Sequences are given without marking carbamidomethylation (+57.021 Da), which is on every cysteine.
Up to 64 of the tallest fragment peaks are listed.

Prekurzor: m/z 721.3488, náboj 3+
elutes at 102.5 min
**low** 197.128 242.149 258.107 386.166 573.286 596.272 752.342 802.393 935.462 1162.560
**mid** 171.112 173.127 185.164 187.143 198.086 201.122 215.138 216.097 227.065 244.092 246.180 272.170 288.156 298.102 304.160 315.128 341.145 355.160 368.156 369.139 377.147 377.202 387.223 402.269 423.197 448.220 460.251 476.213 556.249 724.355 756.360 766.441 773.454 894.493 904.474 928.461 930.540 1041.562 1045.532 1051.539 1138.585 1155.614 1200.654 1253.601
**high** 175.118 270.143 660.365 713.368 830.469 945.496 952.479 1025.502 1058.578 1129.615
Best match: SSIVSNSSFDSVPVSLHDER
P(correct): 0.99
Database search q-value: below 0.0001; Precursor neutral mass: 2161.025 Da; Order taken from the database: S1-I3, S5-F9, P13-V14, S15-L16, H17-D18
Interpreted peaks:
| m/z | ion |
|---|---|
| 175.118 | y1 |
| 304.160 | y2 |
| 556.249 | y4 |
| 756.360 | y6 |
| 952.479 | y8 |
| 1051.539 | y9 |
| 1138.585 | y10 |
| 1253.601 | y11 |
| 288.156 | b3 |
| 387.223 | b4 |
| 935.462 | y8-NH3 |
| 270.143 | b3-H2O |

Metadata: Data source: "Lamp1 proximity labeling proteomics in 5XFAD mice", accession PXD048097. The sample under study is from Mus musculus. Sample details: treatment: proximity labeling with Lamp1 bait. The proteins had been digested by trypsin. Instrument used: Q Exactive. Fragmentation used: HCD.